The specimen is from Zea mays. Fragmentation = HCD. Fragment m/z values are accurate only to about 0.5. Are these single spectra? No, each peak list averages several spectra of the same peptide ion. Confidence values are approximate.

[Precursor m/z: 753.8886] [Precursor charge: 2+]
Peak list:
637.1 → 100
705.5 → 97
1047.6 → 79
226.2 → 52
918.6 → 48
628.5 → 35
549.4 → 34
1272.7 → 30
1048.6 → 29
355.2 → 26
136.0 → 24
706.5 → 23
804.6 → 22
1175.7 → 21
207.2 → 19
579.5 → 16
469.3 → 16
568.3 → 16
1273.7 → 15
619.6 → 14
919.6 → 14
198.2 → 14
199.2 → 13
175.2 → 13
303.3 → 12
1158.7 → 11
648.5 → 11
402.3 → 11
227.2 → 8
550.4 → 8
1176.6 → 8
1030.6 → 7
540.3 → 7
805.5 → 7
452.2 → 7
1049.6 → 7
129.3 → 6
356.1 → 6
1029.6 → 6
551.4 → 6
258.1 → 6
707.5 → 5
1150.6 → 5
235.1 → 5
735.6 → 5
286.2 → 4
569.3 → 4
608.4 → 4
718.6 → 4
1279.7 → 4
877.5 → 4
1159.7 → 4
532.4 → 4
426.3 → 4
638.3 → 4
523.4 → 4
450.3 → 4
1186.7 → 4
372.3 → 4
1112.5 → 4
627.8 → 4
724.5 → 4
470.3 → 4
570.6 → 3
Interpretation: AYPQENVGVFVQR
Reliability: very strong, 99%
Formula: C68H103N19O20
Backbone bonds with an ion: 12 of 12
Explained peaks: imm Y (136.0) | y(1) (175.2) | a(2) (207.2) | b(2) (235.1) | y(2)-NH3 (286.2) | y(2) (303.3) | y(3) (402.3) | y(4)-NH3 (532.4) | y(4) (549.4) | y(4) M+1 (550.4) | y(10)-H2O++ (579.5) | y(11)++ (637.1) | y(5) (648.5) | y(6) (705.5) | y(6) M+1 (706.5) | y(12)++ (718.6) | y(7) (804.6) | y(7) M+1 (805.5) | y(8) (918.6) | y(8) M+1 (919.6) | y(9)-H2O (1029.6) | y(9)-NH3 (1030.6) | y(9) (1047.6) | y(9) M+1 (1048.6) | y(10)-NH3 (1158.7) | y(10)-NH3 M+1 (1159.7) | y(10) (1175.7) | b(11)-H2O (1186.7) | y(11) (1272.7) | y(11) M+1 (1273.7)